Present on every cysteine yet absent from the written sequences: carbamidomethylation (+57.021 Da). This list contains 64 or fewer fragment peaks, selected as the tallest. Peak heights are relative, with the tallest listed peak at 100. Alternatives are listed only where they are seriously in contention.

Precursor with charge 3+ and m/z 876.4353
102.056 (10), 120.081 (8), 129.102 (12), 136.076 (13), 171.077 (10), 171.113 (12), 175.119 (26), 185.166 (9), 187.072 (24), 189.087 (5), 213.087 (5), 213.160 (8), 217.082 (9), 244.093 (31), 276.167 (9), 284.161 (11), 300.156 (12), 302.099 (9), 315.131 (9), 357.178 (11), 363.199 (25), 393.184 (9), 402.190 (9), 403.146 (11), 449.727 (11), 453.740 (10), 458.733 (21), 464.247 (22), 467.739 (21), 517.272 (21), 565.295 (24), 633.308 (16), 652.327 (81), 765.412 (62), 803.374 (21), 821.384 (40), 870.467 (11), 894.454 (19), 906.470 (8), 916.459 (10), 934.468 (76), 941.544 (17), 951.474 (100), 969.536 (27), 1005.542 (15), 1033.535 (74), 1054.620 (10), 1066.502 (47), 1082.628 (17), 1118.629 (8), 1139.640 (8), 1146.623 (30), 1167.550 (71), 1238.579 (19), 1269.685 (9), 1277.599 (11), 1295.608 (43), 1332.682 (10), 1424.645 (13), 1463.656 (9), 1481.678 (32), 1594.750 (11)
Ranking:
1. DRM[Oxidation]TISTLVLGEGATDGEISTTSTR | high, 98%
Elemental formula: C106H183N31O44S; Monoisotopic mass: 2626.2756 Da; Bonds covered: 19 of 24; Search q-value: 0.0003; Protein match: Protein AMBP (AMBP, A0A5F5PEG5); Residues: 61-85; Precursor neutral mass: 2626.284 Da
Matched peaks: 175.119 y1+ +R, 276.167 y2+ +T, 363.199 y3+ +S, 464.247 y4+ +T, 565.295 y5+ +T, 652.327 y6+ +S, 765.412 y7+ +I, 894.454 y8+ +E, 951.474 y9+ +G, 1066.502 y10+ +D, 1167.550 y11+ +T, 1238.579 y12+ +A, 1295.608 y13+ +G, 1424.645 y14+ +E, 1481.678 y15+ +G, 1594.750 y16+ +L, 633.308 b5+, 821.384 b7+ +ST, 934.468 b8+ +L, 467.739 b8++, 1033.535 b9+ +V, 517.272 b9++, 1146.623 b10+ +L, 1332.682 b12+ +GE, 1277.599 y13-H2O+, 1463.656 y15-H2O+, 803.374 b7-H2O+, 402.190 b7-H2O++, 870.467 b8-CH4SO+, 916.459 b8-H2O+, 458.733 b8-H2O++, 969.536 b9-CH4SO+, 1082.628 b10-CH4SO+, 1139.640 b11-CH4SO+, 906.470 a8+, 1005.542 a9+, 1118.629 a10+, 171.077 int ST-H2O, 171.113 int LG, 185.166 int LV-CO, 187.072 int GE, 189.087 int ST, 213.160 int LV, 217.082 int TD, 244.093 int GEG, 300.156 int LGE, 302.099 int DGE, 315.131 int GEGA, 357.178 int LGEG, 403.146 int TDGE, 102.056 Imm-E

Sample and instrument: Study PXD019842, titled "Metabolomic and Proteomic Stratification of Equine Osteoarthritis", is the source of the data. The sample material stems from Equus caballus. Experimental condition: material: synovial fluid; extract: ProteoMiner depleted. Digestion protease: trypsin. The data come from Q Exactive.